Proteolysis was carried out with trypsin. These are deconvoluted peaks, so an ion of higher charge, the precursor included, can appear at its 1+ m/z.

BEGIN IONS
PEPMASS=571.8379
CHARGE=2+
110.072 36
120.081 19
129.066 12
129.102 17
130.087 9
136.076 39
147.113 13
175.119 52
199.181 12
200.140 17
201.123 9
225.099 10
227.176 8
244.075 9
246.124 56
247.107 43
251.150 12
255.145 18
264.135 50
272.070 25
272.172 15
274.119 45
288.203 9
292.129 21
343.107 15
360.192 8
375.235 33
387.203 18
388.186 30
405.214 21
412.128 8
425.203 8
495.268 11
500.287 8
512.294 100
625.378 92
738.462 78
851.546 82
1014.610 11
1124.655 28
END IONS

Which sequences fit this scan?
QYLLLHSLR
Certainty: 0.99

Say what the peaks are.
110.072	Imm-H
136.076	Imm-Y
175.119	y1
199.181	internal-LL-CO
201.123	internal-SL
225.099	internal-HS
227.176	internal-LL
251.150	internal-LH
264.135	a2
274.119	b2-H2O
288.203	y2
292.129	b2
375.235	y3
387.203	b3-H2O
388.186	b3-NH3
405.214	b3
495.268	y4-NH3
500.287	b4-H2O
512.294	y4
625.378	y5
738.462	y6
851.546	y7
1014.610	y8

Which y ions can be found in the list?
y1, y2, y3, y4, y5, y6, y7 and y8.